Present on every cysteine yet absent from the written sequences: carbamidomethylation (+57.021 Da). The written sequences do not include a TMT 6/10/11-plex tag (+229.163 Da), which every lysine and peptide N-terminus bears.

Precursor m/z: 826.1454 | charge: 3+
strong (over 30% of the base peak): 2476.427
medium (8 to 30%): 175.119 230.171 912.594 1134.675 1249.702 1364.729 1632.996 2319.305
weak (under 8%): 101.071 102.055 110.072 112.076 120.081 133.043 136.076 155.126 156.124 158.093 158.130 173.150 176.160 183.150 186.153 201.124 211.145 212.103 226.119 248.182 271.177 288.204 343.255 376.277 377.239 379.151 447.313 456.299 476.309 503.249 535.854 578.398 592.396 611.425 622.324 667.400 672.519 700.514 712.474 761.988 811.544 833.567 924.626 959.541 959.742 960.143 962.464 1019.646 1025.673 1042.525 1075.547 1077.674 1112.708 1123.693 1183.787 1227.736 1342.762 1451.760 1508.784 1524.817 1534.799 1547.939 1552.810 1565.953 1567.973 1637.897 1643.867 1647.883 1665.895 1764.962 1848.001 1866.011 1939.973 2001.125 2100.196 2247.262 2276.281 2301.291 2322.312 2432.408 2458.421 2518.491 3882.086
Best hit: FVKWDDDSTIVTPIILR (confidence 0.99)
Mods: only the fixed ones
Chemical formula: C110[13C]8H188N24[15N]2O31
Calculated monoisotopic mass: 2475.4143 Da
Precursor mass error: +0.0 ppm
Explained intensity: 63%
Species: Homo sapiens
Neutral mass: 2475.414 Da
Explained peaks:
120.081,imm(F)
158.093,y1-NH3+
175.119,y1+
230.171,cleaved tag
271.177,y2-NH3+
288.204,y2+
377.239,b1+
476.309,b2+
611.425,y5+
712.474,y6+
811.544,y7+
833.567,b3+
924.626,y8+
1019.646,b4+
1025.673,y9+
1112.708,y10+
1134.675,b5+
1227.736,y11+
1249.702,b6+
1342.762,y12+
1364.729,b7+
1451.760,b8+
1524.817,a9+
1534.799,b9-H2O+
1552.810,b9+
1637.897,a10+
1643.867,y14+
1647.883,b10-H2O+
1665.895,b10+
1764.962,b11+
1848.001,b12-H2O+
1866.011,b12+
2001.125,y15+
2100.196,y16+
2476.427,precursor+

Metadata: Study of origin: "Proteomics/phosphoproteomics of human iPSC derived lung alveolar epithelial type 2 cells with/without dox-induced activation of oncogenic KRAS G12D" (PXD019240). The sample was taken from Homo sapiens. Recorded for this sample: strain: iPSC line with NKX2-1 GFP and SFTPC tdTomato reporters; material: iPSC-derived alveolar epithelial type 2 cells; genotype: doxycycline-inducible KRAS G12D in AAVS1; extract: whole proteome; tmt mix: doxycycline vs vehicle. Proteins were digested with trypsin. Acquisition was done on Q Exactive HF-X. Fragment peaks have been charge-reduced to 1+ wherever their charge could be determined.